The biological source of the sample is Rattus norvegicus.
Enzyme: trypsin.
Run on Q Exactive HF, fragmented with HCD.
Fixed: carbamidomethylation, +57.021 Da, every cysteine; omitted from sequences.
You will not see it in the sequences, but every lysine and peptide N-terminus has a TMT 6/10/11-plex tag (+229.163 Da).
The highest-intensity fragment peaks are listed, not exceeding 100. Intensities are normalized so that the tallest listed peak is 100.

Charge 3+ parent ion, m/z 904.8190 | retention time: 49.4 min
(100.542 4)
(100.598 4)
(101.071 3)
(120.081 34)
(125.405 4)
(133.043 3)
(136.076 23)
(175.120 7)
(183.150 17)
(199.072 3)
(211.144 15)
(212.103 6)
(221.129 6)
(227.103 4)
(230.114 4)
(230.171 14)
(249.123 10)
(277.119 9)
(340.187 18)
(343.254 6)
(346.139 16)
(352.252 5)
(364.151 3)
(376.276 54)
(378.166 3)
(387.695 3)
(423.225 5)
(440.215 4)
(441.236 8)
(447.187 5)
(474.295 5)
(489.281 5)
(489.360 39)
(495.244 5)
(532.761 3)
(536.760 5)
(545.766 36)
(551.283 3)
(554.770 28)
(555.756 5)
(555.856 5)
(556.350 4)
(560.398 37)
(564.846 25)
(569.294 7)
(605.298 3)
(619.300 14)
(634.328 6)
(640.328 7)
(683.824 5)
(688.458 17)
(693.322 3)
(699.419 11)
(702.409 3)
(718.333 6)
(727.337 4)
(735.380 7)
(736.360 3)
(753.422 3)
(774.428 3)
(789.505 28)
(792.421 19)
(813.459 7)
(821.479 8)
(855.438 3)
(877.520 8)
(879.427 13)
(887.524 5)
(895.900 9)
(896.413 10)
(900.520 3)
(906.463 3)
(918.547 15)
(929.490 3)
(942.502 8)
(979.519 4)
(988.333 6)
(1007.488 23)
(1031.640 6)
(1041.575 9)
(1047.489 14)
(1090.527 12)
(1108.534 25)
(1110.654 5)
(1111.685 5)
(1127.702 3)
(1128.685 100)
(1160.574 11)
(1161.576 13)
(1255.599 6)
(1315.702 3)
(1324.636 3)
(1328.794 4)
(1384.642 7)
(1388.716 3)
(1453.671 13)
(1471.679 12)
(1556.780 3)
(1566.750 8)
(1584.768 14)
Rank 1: LMCTGSQTFESLPLETQALK
Confidence: 99%
Monoisotopic mass: 2711.4280 Da
Mass error: +2.7 ppm
Share of listed intensity explained: 63%
Cleavages seen: 18 of 19
Protein: Elongation factor-like GTPase 1 (Efl1, A6JCK4)
Location: 377-396
Precursor neutral mass: 2711.435 Da
Order taken from the database: G5-S6
What each peak is: 101.071 is imm Q, 120.081 is imm F, 133.043 is imm C(cam), 183.150 is int(LP-CO), 211.144 is int(LP), 212.103 is int(QT-H2O), 221.129 is int(TF-CO), 230.114 is int(QT), 230.171 is whole tag, 249.123 is int(TF), 277.119 is int(FE), 340.187 is int(PLE), 343.254 is b_1, 346.139 is int(FES-H2O), 364.151 is int(FES), 376.276 is y_1, 378.166 is int(TFE), 441.236 is int(PLET), 474.295 is b_2, 489.360 is y_2, 560.398 is y_3, 564.846 is y_8^2, 569.294 is int(PLETQ), 634.328 is b_3, 640.328 is int(PLETQA), 688.458 is y_4, 735.380 is b_4, 789.505 is y_5, 879.427 is b_6, 918.547 is y_6, 1007.488 is b_7, 1031.640 is y_7, 1090.527 is b_8-H2O, 1108.534 is b_8, 1128.685 is y_8, 1255.599 is b_9, 1328.794 is y_10, 1384.642 is b_10, 1453.671 is b_11-H2O, 1471.679 is b_11, 1566.750 is b_12-H2O, 1584.768 is b_12